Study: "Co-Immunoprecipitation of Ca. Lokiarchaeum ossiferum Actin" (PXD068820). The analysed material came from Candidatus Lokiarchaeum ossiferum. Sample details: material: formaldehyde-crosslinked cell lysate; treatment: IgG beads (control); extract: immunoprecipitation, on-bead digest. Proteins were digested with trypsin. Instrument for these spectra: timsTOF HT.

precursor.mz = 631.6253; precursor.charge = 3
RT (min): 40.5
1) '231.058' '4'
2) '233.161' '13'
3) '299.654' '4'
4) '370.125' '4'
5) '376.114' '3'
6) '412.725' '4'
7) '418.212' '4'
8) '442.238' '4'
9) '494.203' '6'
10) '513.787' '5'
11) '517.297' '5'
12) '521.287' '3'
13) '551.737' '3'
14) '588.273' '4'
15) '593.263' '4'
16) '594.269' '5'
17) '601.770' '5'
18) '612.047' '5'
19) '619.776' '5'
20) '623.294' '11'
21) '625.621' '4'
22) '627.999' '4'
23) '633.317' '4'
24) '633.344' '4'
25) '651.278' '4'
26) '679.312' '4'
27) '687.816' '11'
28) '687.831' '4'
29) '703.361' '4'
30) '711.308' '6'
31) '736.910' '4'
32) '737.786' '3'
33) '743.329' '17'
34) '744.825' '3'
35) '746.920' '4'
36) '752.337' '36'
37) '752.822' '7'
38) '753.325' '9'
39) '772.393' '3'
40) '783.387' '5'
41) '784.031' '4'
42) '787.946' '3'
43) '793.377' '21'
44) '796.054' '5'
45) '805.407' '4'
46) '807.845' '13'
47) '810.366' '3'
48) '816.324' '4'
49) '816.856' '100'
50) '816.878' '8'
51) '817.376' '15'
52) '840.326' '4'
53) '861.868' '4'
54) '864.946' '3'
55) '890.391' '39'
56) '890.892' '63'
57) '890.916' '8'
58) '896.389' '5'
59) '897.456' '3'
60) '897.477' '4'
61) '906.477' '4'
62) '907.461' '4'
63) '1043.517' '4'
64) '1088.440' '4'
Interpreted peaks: 593.263 y5; 793.377 y7; 1043.517 y9; 623.294 y11(2+); 687.816 y12(2+); 752.337 y13(2+); 816.856 y14(2+); 890.391 y15(2+); 494.203 b8(2+); 743.329 y13-H2O(2+); 807.845 y14-H2O(2+); 233.161 a2; 625.621 parent-H2O(3+); 890.892 y15(2+) iso1
Possible sequences:
#1 LFEEESDHITVEDMAK [confident, 99%]
PTMs: none
Molecular formula: C81H125N19O31S
Monoisotopic mass: 1891.8510 Da
Share of listed intensity explained: 60%
Cleavages seen: 9 of 15
Organism: Candidatus Lokiarchaeum
Precursor neutral mass: 1891.854 Da
Order not shown by the fragments: S6-D7, T10-V11, E12-K16